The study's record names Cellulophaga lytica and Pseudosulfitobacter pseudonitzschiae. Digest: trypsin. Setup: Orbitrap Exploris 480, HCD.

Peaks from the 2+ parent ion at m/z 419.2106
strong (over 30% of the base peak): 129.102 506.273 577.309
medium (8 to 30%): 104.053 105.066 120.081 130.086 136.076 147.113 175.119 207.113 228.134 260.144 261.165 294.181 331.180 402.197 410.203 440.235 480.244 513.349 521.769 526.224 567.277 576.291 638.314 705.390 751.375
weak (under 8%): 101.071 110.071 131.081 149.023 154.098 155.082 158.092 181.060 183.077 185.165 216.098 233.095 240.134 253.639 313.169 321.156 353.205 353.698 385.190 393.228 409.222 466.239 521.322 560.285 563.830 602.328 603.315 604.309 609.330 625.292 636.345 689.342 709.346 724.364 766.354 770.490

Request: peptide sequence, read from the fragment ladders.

Converting the precursor at m/z 419.2106 (2+) to neutral mass gives 836.407 Da.

From the C-terminus, the y series, with water plus one proton (19.018) as its origin:
y1 147.113: +128.095 = K
y2 294.181: +147.068 = F
y(n) 480.244: +186.063 = a gap that fits W, or A + D, or E + G (order open)
y(n) 567.277: +87.033 = S
y(n) 638.314: +71.037 = A
y(n) 709.346: +71.032 = A
Difference between MH+ and the last y ion: 128.07 = Q

Sequence with mass gaps: QAAS<186.063>FK.

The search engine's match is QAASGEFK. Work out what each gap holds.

- GE: calculated 186.064, observed 186.063
The peptide's calculated mass is 836.403 Da.

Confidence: 0.99
Fragment ions:
| m/z | ion |
|---|---|
| 101.071 | a1 |
| 120.081 | Imm-F |
| 129.102 | y1-H2O |
| 130.086 | y1-NH3 |
| 147.113 | y1 |
| 183.077 | b2-NH3 |
| 216.098 | internal ASG |
| 294.181 | y2 |
| 410.203 | precursor-H2O^2 |
| 480.244 | y4 |
| 526.224 | b6-H2O |
| 567.277 | y5 |
| 638.314 | y6 |
| 709.346 | y7 |